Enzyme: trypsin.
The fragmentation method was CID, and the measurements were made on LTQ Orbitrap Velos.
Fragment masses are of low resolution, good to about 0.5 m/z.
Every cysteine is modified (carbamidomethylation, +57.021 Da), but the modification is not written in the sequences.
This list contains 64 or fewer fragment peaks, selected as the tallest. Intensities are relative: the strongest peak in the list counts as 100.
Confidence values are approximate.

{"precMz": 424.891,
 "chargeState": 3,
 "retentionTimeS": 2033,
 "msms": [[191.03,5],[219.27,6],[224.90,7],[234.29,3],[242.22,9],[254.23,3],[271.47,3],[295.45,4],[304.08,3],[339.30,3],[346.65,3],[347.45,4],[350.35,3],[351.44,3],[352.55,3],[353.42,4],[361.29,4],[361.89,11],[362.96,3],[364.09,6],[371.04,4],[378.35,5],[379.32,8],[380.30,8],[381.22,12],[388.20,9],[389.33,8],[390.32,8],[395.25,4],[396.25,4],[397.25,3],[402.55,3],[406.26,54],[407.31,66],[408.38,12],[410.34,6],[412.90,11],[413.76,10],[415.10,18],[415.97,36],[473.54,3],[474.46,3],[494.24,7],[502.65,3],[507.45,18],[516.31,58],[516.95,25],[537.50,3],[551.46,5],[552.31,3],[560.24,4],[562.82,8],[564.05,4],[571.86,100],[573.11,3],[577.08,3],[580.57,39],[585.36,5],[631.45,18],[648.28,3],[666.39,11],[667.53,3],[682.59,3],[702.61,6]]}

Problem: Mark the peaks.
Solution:
234.29 y2
242.22 b2
361.89 b6++
507.45 y9-H2O++
516.31 y9++
551.46 y5
580.57 y10++
666.39 y6
667.53 y6 M+1

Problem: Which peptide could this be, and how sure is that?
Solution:
#1 LQDHLDGFISK | high